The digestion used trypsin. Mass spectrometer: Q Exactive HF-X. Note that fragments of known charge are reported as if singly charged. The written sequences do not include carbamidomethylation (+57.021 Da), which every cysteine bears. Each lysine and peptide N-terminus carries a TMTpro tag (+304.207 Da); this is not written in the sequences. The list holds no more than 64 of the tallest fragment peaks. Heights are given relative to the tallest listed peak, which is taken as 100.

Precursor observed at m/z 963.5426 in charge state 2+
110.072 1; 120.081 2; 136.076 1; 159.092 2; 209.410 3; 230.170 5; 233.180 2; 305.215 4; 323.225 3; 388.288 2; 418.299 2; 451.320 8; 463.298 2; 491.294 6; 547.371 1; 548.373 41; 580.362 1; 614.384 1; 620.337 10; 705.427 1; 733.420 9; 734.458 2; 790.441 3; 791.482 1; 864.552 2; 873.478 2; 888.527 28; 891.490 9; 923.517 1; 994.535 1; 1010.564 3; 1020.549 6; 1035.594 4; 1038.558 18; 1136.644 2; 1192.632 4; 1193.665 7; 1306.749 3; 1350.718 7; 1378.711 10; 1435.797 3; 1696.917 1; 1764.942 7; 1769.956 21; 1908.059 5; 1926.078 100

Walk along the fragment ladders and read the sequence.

The precursor ion at m/z 963.5426 carries charge 2+, so its neutral mass is 1925.071 Da.

y series, C-terminal residue first, counted from water plus a proton (19.018):
y1 451.320: +432.302 = K(+304.21)
y2 548.373: +97.053 = P
y3 734.458: +186.085 = W
y5 888.527: +154.069 = a gap that could be G + P
y6 1035.594: +147.067 = F
y7 1136.644: +101.050 = T
y8 1193.665: +57.021 = G
y9 1306.749: +113.084 = L/I
y10 1435.797: +129.048 = E
Last y ion to whole peptide (MH+): 490.28 = W with the terminal +304.21

The b ions, taken from the N-terminus, build up from a proton (1.007):
b1 491.294: +490.287 = W with the terminal +304.21
b2 620.337: +129.043 = E
b3 733.420: +113.083 = L/I
b4 790.441: +57.021 = G
b5 891.490: +101.049 = T
b6 1038.558: +147.068 = F
b8 1192.632: +154.074 = a gap that could be G + P
b9 1378.711: +186.079 = W
Subtract the last b ion from the whole peptide (MH+, less water): 529.36 = a gap that could be K(+304.21) + P

Putting the steps together: WELGTF[154.074 Da]WPK. This is not a full sequence. I and L are not distinguished.

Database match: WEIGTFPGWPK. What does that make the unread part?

154.074 Da is PG, whose residues add up to 154.074.
The whole peptide comes to 1925.070 Da, against 1925.071 measured.

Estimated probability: 99%
Assignments: 451.320 is y_1 +K, 548.373 is y_2 +P, 734.458 is y_3 +W, 888.527 is y_5 +PG, 1035.594 is y_6 +F, 1136.644 is y_7 +T, 1193.665 is y_8 +G, 1306.749 is y_9 +I, 1435.797 is y_10 +E, 491.294 is b_1 +W, 620.337 is b_2 +E, 733.420 is b_3 +I, 790.441 is b_4 +G, 891.490 is b_5 +T, 1038.558 is b_6 +F, 1192.632 is b_8 +PG, 1378.711 is b_9 +W, 873.478 is b_5-H2O, 1020.549 is b_6-H2O, 463.298 is a_1, 705.427 is a_3, 1010.564 is a_6, 1350.718 is a_9, 1926.078 is prec, 120.081 is imm(F), 159.092 is imm(W), 305.215 is whole tag